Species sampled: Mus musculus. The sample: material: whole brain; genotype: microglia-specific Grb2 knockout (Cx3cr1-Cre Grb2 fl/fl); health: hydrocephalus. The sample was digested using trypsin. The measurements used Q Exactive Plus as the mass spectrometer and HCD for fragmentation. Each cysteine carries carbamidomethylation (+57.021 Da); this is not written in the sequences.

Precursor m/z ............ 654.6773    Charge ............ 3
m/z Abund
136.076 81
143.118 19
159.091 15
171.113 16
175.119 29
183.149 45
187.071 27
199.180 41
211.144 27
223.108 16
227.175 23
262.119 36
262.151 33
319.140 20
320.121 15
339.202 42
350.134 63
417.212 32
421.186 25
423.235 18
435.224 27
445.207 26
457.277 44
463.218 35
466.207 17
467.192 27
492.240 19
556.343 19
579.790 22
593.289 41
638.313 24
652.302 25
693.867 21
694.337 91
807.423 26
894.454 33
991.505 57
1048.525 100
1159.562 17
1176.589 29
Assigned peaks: 175.119 y1+ +R; 262.151 y2+ +S; 492.240 y4+ +TE; 593.289 y5+ +T; 694.337 y6+ +T; 807.423 y7+ +L; 894.454 y8+ +S; 991.505 y9+ +P; 1048.525 y10+ +G; 1176.589 y11+ +Q; 693.867 y13++ +PL; 187.071 b2+ +EG; 350.134 b3+ +Y; 463.218 b4+ +I; 1159.562 y11-NH3+; 579.790 y11-H2O++; 445.207 b4-H2O+; 435.224 a4+; 183.149 int. IP-CO; 199.180 int. II-CO; 211.144 int. IP; 227.175 int. II; 339.202 int. PLQ; 136.076 Y immonium
Possible peptides:
* EGYIIPLQGPSLTTTESR (99%)
Modifications: none
Precursor error: -0.3 ppm
Backbone bonds with an ion: 14 of 17
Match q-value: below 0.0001
Protein: Lysosomal alpha-glucosidase (Gaa, P70699)
Taxon: Mus musculus
Measured neutral mass: 1961.010 Da
Residues whose order the peaks leave open: E1-G2, P6-L7, T15-E16